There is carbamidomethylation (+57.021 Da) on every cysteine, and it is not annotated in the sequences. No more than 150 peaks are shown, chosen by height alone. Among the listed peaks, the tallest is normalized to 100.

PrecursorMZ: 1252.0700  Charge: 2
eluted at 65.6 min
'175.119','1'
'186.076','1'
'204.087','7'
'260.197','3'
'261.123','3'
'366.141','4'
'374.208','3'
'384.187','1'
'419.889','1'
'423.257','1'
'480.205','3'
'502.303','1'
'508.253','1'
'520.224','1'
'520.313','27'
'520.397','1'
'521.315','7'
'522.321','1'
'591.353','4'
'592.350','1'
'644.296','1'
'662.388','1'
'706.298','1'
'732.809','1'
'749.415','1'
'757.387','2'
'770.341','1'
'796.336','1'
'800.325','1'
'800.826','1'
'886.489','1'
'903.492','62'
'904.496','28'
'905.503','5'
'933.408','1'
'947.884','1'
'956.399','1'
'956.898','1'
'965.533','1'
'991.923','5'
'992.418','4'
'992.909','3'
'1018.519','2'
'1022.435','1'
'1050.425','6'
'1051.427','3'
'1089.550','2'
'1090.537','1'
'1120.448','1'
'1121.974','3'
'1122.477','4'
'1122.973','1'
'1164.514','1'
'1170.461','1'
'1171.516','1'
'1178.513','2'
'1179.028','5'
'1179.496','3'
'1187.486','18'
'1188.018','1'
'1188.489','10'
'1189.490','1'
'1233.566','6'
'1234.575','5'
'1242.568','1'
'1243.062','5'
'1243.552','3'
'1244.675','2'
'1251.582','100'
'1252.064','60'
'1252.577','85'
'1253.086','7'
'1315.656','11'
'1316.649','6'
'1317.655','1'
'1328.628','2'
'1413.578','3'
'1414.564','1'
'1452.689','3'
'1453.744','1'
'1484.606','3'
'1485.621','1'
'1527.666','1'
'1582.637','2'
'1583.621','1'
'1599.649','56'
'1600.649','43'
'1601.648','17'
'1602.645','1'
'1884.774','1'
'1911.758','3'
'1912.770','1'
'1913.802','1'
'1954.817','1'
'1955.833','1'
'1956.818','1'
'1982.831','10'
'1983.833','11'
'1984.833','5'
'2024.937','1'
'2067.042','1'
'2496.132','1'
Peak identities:
y2: 260.197
y3: 423.257
y4: 520.313
y5: 591.353
y6: 662.388
y7: 749.415
y9: 903.492
y10: 1018.519
y11: 1089.550
y13: 1315.656
y14: 1452.689
b3: 480.205
b5: 706.298
b8: 1050.425
b9: 1187.486
b11: 1413.578
b12: 1484.606
b13: 1599.649
b13²⁺: 800.325
b17: 1911.758
b17²⁺: 956.399
b18: 1982.831
b18²⁺: 991.923
b20²⁺: 1121.974
b21²⁺: 1178.513
y4-H2O: 502.303
b9-NH3: 1170.461
b13-NH3: 1582.637
b17-NH3²⁺: 947.884
a8: 1022.435
precursor-H2O²⁺: 1242.568
precursor-NH3²⁺: 1243.062
internal PY: 261.123
internal PYL: 374.208
internal PGSAA: 384.187
y4 iso1: 521.315
y4 iso2: 522.321
y5 iso1: 592.350
b13²⁺ iso1: 800.826
y9 iso1: 904.496
y9 iso2: 905.503
b17²⁺ iso1: 956.898
b18²⁺ iso1: 992.418
b8 iso1: 1051.427
b20²⁺ iso1: 1122.477
b20²⁺ iso2: 1122.973
b9 iso1: 1188.489
b9 iso2: 1189.490
precursor-NH3²⁺ iso1: 1243.552
y13 iso1: 1316.649
y13 iso2: 1317.655
b12 iso1: 1485.621
b13 iso1: 1600.649
b13 iso2: 1601.648
b13 iso3: 1602.645
b17 iso1: 1912.770
b18 iso1: 1983.833
b18 iso2: 1984.833
Best hit: YCRPESQEHPEADPGSAAPYLK via the M+1 peak
Posterior probability: 0.90
Molecular formula: C108H160N30O37S
Matched intensity: 56%
Species: Homo sapiens
Neutral mass: 2502.125 Da (M+1 peak)

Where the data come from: The sample under study is from Homo sapiens. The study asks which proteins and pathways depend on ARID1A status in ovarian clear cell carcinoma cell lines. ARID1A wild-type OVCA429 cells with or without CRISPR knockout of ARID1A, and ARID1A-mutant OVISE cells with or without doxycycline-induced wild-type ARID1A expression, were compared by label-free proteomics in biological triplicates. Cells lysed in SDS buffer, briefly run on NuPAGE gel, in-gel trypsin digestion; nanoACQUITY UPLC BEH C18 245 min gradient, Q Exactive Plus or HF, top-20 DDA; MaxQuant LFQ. Sample conditions: strain: OVISE; material: cultured cells; genotype: ARID1A mutant with tet-inducible wild-type ARID1A; treatment: doxycycline (ARID1A induction); dose: 1 µg/ml; time: 96 h; medium: RPMI 1640 with 10% fetal calf serum. The peptides come from proteins digested with trypsin. Ions fragmented via HCD.